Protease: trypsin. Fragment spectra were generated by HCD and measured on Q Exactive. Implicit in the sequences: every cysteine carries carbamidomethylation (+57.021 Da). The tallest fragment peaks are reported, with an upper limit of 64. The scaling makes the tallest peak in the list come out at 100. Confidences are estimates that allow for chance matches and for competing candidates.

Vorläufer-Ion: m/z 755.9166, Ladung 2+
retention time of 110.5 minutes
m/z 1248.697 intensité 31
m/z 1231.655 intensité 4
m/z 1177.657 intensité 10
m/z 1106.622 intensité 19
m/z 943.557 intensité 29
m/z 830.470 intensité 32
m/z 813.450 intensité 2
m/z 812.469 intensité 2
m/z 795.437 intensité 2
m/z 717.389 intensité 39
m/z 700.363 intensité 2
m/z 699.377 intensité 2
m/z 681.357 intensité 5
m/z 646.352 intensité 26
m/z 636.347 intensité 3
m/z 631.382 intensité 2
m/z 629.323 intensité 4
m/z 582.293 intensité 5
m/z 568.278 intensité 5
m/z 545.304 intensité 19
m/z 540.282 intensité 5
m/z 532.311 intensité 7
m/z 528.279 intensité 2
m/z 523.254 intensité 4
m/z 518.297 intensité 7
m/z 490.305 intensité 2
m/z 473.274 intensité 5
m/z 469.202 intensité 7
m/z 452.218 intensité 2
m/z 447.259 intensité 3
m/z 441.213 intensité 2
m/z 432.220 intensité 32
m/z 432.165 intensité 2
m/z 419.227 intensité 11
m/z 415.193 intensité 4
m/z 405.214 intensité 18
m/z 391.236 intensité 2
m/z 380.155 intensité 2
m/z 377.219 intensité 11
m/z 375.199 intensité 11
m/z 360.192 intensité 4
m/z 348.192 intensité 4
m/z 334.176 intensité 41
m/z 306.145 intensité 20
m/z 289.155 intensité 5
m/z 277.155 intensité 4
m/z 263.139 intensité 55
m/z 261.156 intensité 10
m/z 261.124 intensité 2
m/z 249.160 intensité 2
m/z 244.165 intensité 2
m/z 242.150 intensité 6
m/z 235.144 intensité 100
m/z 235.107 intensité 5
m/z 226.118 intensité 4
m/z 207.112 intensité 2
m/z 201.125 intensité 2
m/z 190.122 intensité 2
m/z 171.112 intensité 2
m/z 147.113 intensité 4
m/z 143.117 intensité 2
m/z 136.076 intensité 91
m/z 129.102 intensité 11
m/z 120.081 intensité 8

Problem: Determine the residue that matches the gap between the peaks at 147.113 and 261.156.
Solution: The residue matching the gap of 114.043 is asparagine (N), residue mass 114.043.

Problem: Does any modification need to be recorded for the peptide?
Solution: None to report.

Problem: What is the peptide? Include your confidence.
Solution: YVAAYLLATLGNNK, probability 99%

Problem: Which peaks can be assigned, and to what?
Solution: 129.10 [y1-H2O] | 136.08 [imm(Y)] | 143.12 [int VA-CO] | 147.11 [y1] | 171.11 [int VA] | 207.11 [int AY-CO] | 235.11 [int AY] | 235.14 [a2] | 242.15 [int VAA] | 249.16 [int YL-CO] | 261.16 [y2] | 263.14 [b2] | 277.16 [int YL] | 306.15 [int AAY] | 334.18 [b3] | 348.19 [int AYL] | 375.20 [y3] | 377.22 [a4] | 405.21 [b4] | 415.19 [y4-NH3] | 419.23 [int AAYL] | 432.22 [y4] | 528.28 [y5-NH3] | 540.28 [a5] | 545.30 [y5] | 568.28 [b5] | 629.32 [y6-NH3] | 646.35 [y6] | 681.36 [b6] | 699.38 [y7-H2O] | 700.36 [y7-NH3] | 717.39 [y7] | 812.47 [y8-H2O] | 813.45 [y8-NH3] | 830.47 [y8] | 943.56 [y9] | 1106.62 [y10] | 1177.66 [y11] | 1248.70 [y12]

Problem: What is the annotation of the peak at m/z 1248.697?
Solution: m/z 1248.697 represents y12, namely the last 12 residues (AAYLLATLGNNK), charge 1+.

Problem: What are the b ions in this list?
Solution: b2, b3, b4, b5 and b6.